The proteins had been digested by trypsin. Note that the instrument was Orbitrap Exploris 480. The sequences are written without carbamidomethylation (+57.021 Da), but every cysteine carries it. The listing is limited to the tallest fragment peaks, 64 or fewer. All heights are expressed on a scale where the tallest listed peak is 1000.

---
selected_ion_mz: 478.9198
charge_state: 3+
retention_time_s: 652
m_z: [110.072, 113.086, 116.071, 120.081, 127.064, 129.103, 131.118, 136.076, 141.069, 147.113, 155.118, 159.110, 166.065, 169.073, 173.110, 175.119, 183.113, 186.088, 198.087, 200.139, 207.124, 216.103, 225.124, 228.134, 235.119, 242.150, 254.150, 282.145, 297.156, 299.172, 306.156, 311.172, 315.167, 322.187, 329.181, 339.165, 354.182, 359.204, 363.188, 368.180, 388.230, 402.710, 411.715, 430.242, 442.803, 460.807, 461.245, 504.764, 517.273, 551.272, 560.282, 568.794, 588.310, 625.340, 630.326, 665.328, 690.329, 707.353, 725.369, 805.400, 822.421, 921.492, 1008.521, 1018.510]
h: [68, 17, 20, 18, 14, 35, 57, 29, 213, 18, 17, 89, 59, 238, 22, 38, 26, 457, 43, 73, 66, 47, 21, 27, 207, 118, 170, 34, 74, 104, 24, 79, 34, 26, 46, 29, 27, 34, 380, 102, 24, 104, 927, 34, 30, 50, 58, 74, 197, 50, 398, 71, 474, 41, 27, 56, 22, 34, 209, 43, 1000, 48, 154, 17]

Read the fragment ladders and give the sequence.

The precursor at m/z 478.9198, charge 3+, has a neutral mass of 1433.738 Da.

y-ion series, C-terminus onward, starting at 19.018 (water plus a proton):
y1 116.071: +97.053 = P
y3 359.204: +243.133 = a gap that fits D + K, or R + S (order open)
y4 430.242: +71.038 = A
y5 517.273: +87.031 = S
y6 588.310: +71.037 = A
y7 725.369: +137.059 = H
y8 822.421: +97.052 = P
y9 921.492: +99.071 = V
y10 1008.521: +87.029 = S
MH+ - last y ion: 426.22 = a stretch that the mass alone does not identify

The b series goes from the N-terminus, and its starting value is a proton (1.007):
b2 186.088: +185.081 = a gap that fits A + N, or G + Q (order open)
b3 299.172: +113.084 = L/I

Across the two ladders, b 299.172 to the complement of y 1008.521: 128.06 = Q

So far the sequence reads [185.081]LQSVPHASA[243.133]P, with masses in place of the unread parts. L = Leu or Ile.

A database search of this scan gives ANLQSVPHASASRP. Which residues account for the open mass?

- AN: calculated 185.080, observed 185.081
- SR: calculated 243.133, observed 243.133
The whole peptide comes to 1433.738 Da, against 1433.738 measured.

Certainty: 0.99
Fragment matches:
immonium H 110.072
y(1) 116.071
b(2) 186.088
NL-CO internal 200.139
PH-CO internal 207.124
NL internal 228.134
PH internal 235.119
LQ internal 242.150
b(3)-NH3 282.145
QSV-H2O internal 297.156
b(3) 299.172
PHA internal 306.156
LQS-H2O internal 311.172
QSV internal 315.167
LQS internal 329.181
y(7)-H2O²⁺ 354.182
y(3) 359.204
y(7)²⁺ 363.188
y(8)-H2O²⁺ 402.710
y(8)²⁺ 411.715
y(4) 430.242
y(9)²⁺ 461.245
y(10)²⁺ 504.764
y(5) 517.273
y(11)-NH3²⁺ 560.282
y(11)²⁺ 568.794
y(6) 588.310
y(12)²⁺ 625.340
y(7)-H2O 707.353
y(7) 725.369
y(8)-NH3 805.400
y(8) 822.421
y(9) 921.492
y(10) 1008.521